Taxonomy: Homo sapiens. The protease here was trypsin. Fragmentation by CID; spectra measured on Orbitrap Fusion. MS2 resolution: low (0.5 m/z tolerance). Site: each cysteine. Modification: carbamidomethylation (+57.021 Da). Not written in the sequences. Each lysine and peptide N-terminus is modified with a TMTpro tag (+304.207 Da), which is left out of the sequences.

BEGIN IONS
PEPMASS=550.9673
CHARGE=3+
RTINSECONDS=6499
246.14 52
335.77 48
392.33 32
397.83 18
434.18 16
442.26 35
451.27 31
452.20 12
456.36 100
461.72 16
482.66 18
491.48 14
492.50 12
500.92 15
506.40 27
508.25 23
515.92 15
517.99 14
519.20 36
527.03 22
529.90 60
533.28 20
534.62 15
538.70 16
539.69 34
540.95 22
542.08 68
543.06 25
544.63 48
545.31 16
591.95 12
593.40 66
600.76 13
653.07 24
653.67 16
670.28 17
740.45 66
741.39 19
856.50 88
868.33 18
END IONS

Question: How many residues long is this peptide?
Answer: 11 residues in total.

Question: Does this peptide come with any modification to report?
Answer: No, there is none to report.

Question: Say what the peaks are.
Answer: 456.36: b5(2+), 740.45: y6, 593.40: y5, 529.90: b6(2+), 335.77: b3(2+), 442.26: b1, 392.33: b4(2+), 506.40: y4, 741.39: y6 M+1, 868.33: y7, 670.28: b3, 545.31: precursor-H2O(3+), 491.48: y8(2+)

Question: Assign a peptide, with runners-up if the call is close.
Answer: HIDLQFSYAPR - confident

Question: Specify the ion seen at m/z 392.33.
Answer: The peak at m/z 392.33 belongs to b4(2+), i.e. the first 4 residues (HIDL), charge 2+.

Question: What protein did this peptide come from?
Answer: E3 ubiquitin-protein ligase ZNF598 (ZNF598, Q86UK7), residues 282 to 292.

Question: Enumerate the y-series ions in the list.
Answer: y4, y5, y6, y7 and y8.